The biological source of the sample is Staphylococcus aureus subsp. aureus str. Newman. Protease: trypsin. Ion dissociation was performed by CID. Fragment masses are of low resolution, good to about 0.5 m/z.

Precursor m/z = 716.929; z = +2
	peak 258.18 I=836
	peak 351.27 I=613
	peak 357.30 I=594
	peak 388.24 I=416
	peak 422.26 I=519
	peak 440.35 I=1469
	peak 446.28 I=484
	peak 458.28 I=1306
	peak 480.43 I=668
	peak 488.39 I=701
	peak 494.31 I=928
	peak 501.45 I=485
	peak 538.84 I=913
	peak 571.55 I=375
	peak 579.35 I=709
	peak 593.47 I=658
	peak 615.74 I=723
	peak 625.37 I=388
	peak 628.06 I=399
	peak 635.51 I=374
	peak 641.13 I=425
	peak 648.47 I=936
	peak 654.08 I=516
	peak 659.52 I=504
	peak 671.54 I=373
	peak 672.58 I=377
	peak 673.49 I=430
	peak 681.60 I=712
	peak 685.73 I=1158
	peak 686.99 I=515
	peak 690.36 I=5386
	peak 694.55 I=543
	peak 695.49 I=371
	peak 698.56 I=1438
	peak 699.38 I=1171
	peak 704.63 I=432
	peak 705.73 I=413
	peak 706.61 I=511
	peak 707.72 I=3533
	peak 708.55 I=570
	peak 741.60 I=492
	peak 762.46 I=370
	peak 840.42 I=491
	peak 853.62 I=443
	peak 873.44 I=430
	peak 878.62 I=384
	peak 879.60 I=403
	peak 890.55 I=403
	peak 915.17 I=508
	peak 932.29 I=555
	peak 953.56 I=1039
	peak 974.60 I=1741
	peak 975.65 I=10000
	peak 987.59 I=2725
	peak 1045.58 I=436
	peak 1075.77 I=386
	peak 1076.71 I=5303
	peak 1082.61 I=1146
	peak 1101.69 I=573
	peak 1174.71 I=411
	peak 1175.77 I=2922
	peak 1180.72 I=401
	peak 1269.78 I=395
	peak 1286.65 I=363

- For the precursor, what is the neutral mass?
  Using (m/z − 1.00728) × 2, the mass is 1431.843 Da.

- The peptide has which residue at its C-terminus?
  K (lysine).

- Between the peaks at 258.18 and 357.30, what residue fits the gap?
  Subtraction gives 99.12, which matches the residue mass of valine (V) (99.07).

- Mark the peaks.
  975.65 [y9+], 1076.71 [y10+], 707.72 [p-H2O++], 1175.77 [y11+], 458.28 [b5+], 1082.61 [b11+], 953.56 [b10+], 538.84 [y10++], 258.18 [b3+], 488.39 [y9++], 480.43 [y4+], 593.47 [y5+], 351.27 [y3+], 357.30 [b4+], 706.61 [y6+], 840.42 [b9+], 878.62 [y8+]

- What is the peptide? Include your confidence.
  TGVVTPTAILEPVK[Label:13C(6)15N(2)] - near certain